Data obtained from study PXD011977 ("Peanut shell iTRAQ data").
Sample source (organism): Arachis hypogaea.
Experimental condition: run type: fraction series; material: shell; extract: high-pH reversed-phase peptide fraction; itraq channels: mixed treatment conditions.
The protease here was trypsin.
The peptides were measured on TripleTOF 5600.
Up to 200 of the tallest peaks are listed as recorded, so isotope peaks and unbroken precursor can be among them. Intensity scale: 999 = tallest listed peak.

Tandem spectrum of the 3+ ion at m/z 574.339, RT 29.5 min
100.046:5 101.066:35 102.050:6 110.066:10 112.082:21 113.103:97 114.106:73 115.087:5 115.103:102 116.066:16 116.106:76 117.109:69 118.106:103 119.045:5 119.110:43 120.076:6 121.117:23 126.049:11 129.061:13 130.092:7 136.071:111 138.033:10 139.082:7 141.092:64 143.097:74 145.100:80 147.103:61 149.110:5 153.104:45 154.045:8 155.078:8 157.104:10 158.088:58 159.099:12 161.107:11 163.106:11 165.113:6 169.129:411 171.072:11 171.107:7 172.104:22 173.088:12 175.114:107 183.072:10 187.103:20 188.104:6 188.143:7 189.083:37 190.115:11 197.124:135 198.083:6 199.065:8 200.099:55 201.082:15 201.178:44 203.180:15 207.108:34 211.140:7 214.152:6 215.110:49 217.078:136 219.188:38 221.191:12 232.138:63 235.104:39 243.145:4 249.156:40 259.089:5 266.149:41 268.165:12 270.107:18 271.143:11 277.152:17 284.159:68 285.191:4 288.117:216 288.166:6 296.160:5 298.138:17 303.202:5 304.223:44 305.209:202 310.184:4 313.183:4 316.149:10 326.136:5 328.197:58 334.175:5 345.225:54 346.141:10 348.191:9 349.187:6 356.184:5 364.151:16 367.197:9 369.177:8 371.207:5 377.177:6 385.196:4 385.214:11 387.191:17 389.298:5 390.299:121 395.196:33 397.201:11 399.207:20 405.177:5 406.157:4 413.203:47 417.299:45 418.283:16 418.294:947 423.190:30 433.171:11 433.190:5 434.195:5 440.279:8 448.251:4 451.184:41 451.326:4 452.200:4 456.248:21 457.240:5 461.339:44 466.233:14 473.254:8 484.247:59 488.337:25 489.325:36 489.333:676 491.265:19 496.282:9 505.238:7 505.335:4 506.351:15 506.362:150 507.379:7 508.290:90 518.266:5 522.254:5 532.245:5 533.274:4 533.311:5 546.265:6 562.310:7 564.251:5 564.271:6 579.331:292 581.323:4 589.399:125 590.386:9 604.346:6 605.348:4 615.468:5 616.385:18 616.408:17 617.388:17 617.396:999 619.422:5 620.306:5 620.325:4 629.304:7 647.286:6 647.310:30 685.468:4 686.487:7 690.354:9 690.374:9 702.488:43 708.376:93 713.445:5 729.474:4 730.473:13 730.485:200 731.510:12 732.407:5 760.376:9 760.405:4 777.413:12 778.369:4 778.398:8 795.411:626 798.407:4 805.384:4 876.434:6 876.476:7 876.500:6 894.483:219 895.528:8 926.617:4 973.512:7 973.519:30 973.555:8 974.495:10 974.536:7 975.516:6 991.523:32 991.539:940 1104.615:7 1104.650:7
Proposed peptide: (itraq8)-IAQIPVSEAYLGR
Assignment confidence: 0.99
Other contenders: nothing close
Bond coverage: 11 of 12
Interpreted peaks:
232.138 y2 +GR
345.225 y3 +L
508.290 y4 +Y
579.331 y5 +A
708.376 y6 +E
795.411 y7 +S
894.483 y8 +V
991.523 y9 +P
1104.615 y10 +I
418.294 b1 +(itraq8)-I
489.333 b2 +A
617.396 b3 +Q
730.473 b4 +I
926.617 b6 +PV
215.110 y2-NH3
328.197 y3-NH3
491.265 y4-NH3
562.310 y5-NH3
690.354 y6-H2O
778.369 y7-NH3
876.476 y8-H2O
973.519 y9-H2O
974.495 y9-NH3
713.445 b4-NH3
390.299 a1
461.339 a2
589.399 a3
702.488 a4
266.149 int. PVS-H2O
284.159 int. PVS
288.117 int. SEA
316.149 int. VSE
334.175 int. YLG
346.141 int. EAY-H2O
348.191 int. AYL
364.151 int. EAY
387.191 int. VSEA
413.203 int. PVSE
451.184 int. SEAY
647.310 int. PVSEAY
113.103 reporter ion
114.106 reporter ion
115.103 reporter ion
116.106 reporter ion
117.109 reporter ion
118.106 reporter ion
119.110 reporter ion
121.117 reporter ion